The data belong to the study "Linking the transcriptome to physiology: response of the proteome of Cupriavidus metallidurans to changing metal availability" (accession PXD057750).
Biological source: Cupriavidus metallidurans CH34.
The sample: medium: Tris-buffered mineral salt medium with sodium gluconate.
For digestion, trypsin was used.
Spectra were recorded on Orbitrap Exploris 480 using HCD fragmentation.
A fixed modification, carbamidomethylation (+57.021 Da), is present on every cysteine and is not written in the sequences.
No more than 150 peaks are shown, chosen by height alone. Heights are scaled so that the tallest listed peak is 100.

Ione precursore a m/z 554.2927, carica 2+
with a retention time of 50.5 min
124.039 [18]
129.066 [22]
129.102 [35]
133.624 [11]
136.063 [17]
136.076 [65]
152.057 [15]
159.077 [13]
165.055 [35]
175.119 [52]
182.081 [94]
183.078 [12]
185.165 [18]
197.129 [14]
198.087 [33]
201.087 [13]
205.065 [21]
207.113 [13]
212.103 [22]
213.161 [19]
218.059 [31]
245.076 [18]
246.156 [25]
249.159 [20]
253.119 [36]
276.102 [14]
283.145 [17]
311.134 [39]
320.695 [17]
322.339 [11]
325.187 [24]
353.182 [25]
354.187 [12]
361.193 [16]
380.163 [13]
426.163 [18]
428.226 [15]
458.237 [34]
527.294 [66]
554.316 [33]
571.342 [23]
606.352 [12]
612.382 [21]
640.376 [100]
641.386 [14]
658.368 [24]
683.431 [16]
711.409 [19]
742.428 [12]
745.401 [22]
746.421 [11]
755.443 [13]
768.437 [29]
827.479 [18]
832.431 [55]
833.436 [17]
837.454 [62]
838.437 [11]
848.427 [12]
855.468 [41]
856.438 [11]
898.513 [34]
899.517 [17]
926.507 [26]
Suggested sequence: RGDVVLAGSAY [0.99]
Mods: none
Chemical formula: C48H78N14O16
Precursor error: -1.1 ppm
Intensity explained: 42%
Cleavages seen: 7 of 10
Specificity: one end was not made by the enzyme
Order not shown by the fragments: R1-V4
Assigned peaks: b6 at 640.376, y1 at 182.081, b5 at 527.294, imm(Y) at 136.076, b9-H2O at 837.454, b9 at 855.468, y2 at 253.119, a10 at 898.513, b8 at 768.437, b10 at 926.507, a6 at 612.382, b7 at 711.409, a9 at 827.479, a10 iso1 at 899.517, b6^2 at 320.695, b4 at 428.226, b6 iso1 at 641.386, b9-NH3 at 838.437